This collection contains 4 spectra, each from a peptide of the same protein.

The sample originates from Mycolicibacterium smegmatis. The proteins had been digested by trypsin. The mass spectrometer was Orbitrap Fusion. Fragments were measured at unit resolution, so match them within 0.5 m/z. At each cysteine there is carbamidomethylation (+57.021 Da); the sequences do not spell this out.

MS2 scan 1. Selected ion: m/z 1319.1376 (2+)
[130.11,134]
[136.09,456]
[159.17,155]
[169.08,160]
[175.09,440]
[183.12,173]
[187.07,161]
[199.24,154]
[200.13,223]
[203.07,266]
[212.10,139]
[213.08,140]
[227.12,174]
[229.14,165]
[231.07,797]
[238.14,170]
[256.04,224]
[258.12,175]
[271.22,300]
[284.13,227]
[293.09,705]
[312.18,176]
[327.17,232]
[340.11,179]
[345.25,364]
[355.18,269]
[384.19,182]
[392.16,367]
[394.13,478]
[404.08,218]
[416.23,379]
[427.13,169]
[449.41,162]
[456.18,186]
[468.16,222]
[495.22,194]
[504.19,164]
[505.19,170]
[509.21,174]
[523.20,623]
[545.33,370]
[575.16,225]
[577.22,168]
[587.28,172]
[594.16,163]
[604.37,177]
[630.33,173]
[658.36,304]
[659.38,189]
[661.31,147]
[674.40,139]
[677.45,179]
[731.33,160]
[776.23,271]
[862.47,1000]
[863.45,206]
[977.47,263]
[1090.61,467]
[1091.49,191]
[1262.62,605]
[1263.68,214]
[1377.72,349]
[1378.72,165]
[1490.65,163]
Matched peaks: y1+ 175.09; y3+ 345.25; y4+ 416.23; y5+ 545.33; y6+ 658.36; y8+ 862.47; y9+ 977.47; y10+ 1090.61; y12+ 1262.62; y13+ 1377.72; y14+ 1490.65; b2+ 231.07; b3+ 394.13; b4+ 523.20; y2-NH3+ 271.22; y3-H2O+ 327.17; b2-H2O+ 213.08; b4-H2O+ 505.19; b5-H2O+ 604.37; b6-H2O+ 661.31; b7-NH3+ 776.23; a2+ 203.07; a4+ 495.22; Imm-Y 136.09; y8+ isotope 863.45; y10+ isotope 1091.49; y12+ isotope 1263.68; y13+ isotope 1378.72
Peptide call: TEYEVGNPASVLDGDIDGFLEAGIR (almost certain, 99%)

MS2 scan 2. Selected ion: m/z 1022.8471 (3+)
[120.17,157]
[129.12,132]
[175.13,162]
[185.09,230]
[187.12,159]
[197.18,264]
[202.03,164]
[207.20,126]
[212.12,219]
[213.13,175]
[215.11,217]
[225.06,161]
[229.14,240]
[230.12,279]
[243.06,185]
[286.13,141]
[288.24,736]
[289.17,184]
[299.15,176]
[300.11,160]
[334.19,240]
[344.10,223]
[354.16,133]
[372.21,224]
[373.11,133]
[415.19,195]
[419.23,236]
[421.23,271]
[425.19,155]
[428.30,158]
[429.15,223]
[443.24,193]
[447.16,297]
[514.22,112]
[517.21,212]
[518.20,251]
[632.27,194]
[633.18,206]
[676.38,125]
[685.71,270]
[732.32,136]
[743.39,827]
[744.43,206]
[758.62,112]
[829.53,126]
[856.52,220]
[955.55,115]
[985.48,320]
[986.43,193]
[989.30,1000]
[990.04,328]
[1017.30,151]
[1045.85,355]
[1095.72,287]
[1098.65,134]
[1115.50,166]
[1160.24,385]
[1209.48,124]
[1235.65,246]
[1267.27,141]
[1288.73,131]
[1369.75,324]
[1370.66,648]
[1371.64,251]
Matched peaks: y1+ 175.13; y2+ 288.24; y6+ 743.39; y6++ 372.21; y7+ 856.52; y8+ 985.48; y9+ 1098.65; y10+ 1235.65; y17++ 989.30; y18++ 1045.85; y21++ 1209.48; b2+ 230.12; b2-H2O+ 212.12; b3-H2O+ 299.15; b4-NH3+ 447.16; b5-NH3+ 518.20; b6-H2O+ 632.27; b7-NH3+ 732.32; a2+ or y3++ 202.03; y4+ or b5-H2O+ 517.21; Imm-F 120.17; y6+ isotope 744.43; y8+ isotope 986.43
Peptide call: QTSFADVEVLPVVETTDHIEIPENDIR (almost certain, 99%)

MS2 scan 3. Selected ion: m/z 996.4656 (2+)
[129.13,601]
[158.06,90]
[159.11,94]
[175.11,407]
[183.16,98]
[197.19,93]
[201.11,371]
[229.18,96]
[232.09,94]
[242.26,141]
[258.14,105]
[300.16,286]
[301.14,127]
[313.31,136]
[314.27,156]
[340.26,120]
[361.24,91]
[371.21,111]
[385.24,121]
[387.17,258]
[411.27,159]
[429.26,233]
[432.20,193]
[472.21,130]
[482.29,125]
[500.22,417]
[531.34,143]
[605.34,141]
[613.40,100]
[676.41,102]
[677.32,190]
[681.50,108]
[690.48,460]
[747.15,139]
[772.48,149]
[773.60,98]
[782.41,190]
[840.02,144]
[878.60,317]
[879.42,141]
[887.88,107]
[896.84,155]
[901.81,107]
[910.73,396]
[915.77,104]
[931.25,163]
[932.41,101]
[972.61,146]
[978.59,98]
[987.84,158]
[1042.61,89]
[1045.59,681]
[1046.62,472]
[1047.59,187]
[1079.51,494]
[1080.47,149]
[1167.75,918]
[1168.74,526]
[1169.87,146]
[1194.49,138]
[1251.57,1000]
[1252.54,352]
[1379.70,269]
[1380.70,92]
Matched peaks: y1+ 175.11; y5+ 605.34; y7+ 878.60; y10+ 1079.51; y11+ 1194.49; y12+ 1251.57; y13+ 1379.70; y13++ 690.48; y14++ 747.15; y15++ 782.41; y16++ 840.02; b2+ 201.11; b3+ 314.27; b4+ 429.26; b5+ 500.22; b6+ 613.40; b2-H2O+ 183.16; b4-H2O+ 411.27; b5-H2O+ 482.29; a5+ 472.21; y4-NH3+ or y10-H2O++ 531.34; Imm-W 159.11; y7+ isotope 879.42; y10+ isotope 1080.47; y12+ isotope 1252.54; y13+ isotope 1380.70
Peptide call: AELDALKGDGGSSWGNQMR (almost certain, 99%)

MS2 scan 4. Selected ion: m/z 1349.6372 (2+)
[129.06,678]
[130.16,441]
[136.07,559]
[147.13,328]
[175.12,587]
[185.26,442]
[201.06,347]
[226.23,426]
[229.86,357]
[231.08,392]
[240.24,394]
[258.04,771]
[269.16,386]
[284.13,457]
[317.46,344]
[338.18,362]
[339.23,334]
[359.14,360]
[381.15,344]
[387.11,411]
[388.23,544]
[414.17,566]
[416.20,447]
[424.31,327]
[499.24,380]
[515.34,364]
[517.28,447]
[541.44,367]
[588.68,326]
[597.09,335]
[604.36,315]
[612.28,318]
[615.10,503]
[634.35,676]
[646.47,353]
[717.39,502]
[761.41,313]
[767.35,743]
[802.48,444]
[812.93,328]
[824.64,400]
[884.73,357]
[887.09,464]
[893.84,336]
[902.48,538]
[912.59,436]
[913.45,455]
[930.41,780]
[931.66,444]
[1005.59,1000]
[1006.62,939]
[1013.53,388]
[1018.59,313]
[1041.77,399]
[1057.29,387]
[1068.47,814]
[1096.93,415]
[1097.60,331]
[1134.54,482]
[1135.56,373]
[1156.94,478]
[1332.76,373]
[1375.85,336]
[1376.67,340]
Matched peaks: y1+ 147.13; y4+ 388.23; y5+ 517.28; y6+ 646.47; y7+ 717.39; y10+ 1068.47; b2+ 258.04; b3+ 387.11; b4+ 515.34; b6+ 767.35; b7+ 930.41; y1-H2O+ 129.06; a3+ 359.14; Imm-Y 136.07
Peptide call: WAEKHDYPVEIFDTSYAEEAGIK (almost certain, 99%)

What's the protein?
Peptide chain release factor 2 (prfB, A0QU58).

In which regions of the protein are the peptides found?
WAEKHDYPVEIFDTSYAEEAGIK (153-175), QTSFADVEVLPVVETTDHIEIPENDIR (212-238), AELDALKGDGGSSWGNQMR (303-321), TEYEVGNPASVLDGDIDGFLEAGIR (336-360).

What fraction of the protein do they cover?
94 of the 368 residues, or 26%.